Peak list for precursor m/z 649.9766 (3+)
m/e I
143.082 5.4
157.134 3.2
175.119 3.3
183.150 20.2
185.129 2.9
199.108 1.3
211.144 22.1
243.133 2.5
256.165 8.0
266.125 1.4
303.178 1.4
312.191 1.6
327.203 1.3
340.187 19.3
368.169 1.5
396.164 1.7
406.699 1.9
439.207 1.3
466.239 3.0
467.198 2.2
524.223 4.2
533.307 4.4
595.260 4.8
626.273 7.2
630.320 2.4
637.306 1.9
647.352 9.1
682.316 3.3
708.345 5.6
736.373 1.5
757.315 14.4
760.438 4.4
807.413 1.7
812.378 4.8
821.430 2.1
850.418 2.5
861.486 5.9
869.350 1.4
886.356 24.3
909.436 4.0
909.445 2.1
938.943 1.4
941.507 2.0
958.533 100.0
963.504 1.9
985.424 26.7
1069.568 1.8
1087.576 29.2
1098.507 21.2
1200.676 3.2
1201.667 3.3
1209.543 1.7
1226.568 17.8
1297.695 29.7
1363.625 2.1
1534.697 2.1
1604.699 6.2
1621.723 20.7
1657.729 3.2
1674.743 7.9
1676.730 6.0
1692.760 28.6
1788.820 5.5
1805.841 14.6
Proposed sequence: AALASGNHQIVEMC[Carbamidomethyl]YQR
Estimated confidence: 99%
Formula: C81H130N26O26S2; Share of listed intensity explained: 44%; Bond coverage: 15 of 16; Species: Trichoplusia ni; Precursor neutral mass: 1946.908 Da; Residues whose order the peaks leave open: G6-N7
Ion assignments: y14 at 1692.76; y7 at 985.42; y6 at 886.36; y8 at 1098.51; y13 at 1621.72; y9 at 1226.57; y15 at 1805.84; y5 at 757.32; b3 at 256.17; y14-H2O at 1674.74; y4 at 626.27; y13-NH3 at 1604.70; y15-NH3 at 1788.82; b2 at 143.08; y10 2+ at 682.32; y1 at 175.12; int AL-CO at 157.13; y3 at 466.24; int AL at 185.13; b9 at 850.42; y12 at 1534.70; y10 at 1363.63; b10 at 963.50; y9-NH3 at 1209.54; int SGNH at 396.16; int HQ at 266.13; y2 at 303.18; y16 2+ at 938.94; b4 at 327.20

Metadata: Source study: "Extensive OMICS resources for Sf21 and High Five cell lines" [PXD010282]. Species listed for the study: Spodoptera frugiperda and Trichoplusia ni. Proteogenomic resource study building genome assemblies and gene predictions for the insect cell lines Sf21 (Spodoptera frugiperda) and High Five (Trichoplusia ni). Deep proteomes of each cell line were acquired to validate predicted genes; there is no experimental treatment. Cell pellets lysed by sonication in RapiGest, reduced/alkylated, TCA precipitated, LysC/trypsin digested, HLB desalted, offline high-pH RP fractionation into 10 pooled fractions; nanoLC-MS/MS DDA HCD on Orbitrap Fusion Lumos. Enzyme used for proteolysis: trypsin. Note that fragments of known charge are reported as if singly charged.